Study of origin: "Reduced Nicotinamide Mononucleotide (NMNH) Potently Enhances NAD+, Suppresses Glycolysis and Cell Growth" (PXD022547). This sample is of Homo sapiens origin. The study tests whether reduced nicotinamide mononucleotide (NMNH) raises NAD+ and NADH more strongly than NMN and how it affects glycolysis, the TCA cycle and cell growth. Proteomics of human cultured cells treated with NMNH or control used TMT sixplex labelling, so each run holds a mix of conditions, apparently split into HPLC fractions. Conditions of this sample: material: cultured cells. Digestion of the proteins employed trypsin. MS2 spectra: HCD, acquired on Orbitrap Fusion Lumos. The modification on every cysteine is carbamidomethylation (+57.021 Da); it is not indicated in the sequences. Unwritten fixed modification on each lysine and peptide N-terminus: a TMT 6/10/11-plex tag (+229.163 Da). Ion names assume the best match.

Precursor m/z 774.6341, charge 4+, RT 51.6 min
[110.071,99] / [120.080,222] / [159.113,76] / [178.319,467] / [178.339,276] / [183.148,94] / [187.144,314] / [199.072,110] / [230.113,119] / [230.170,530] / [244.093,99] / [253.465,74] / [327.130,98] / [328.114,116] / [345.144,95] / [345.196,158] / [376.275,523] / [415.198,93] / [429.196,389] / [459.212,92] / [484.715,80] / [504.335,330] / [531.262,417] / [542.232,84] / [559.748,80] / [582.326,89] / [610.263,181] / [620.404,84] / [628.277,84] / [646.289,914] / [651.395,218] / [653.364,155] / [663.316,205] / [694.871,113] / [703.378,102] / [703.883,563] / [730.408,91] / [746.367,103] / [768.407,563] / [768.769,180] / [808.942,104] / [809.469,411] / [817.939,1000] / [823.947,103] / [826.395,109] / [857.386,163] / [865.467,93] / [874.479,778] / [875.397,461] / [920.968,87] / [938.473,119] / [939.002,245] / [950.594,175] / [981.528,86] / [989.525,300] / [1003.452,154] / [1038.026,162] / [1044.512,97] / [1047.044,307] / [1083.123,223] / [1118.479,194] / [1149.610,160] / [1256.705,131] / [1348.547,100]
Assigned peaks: y1 +K 376.275 | y2 +Q 504.335 | y3 +F 651.395 | y5 +GT 809.469 | y7 +GD 981.528 | y9 +PA 1149.610 | y10++ +R 653.364 | y11++ +T 703.883 | y12++ +E 768.407 | y13++ +V 817.939 | y14++ +L 874.479 | y15++ +E 939.002 | y16++ +T 989.525 | y17++ +D 1047.044 | b1 +D 345.196 | b3 +GE 531.262 | b4 +D 646.289 | b6 +QT 875.397 | b7 +Q 1003.452 | b8 +D 1118.479 | y11-H2O++ 694.871 | y13-H2O++ 808.942 | y14-H2O++ 865.467 | y17-H2O++ 1038.026 | b4-H2O 628.277 | b6-H2O 857.386 | QT internal 230.113 | DQ internal 244.093 | imm(F) 120.080 | tag ion 230.170
Best candidate: DGEDQTQDTELVETRPAGDGTFQK - high
Formula: C124[13C]8H209N33[15N]2O50; Monoisotopic mass: 3094.5097 Da; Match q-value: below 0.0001; Precursor neutral mass: 3094.507 Da; Stretches of unproven order: G2-E3, Q5-T6, P16-A17, G18-D19, G20-T21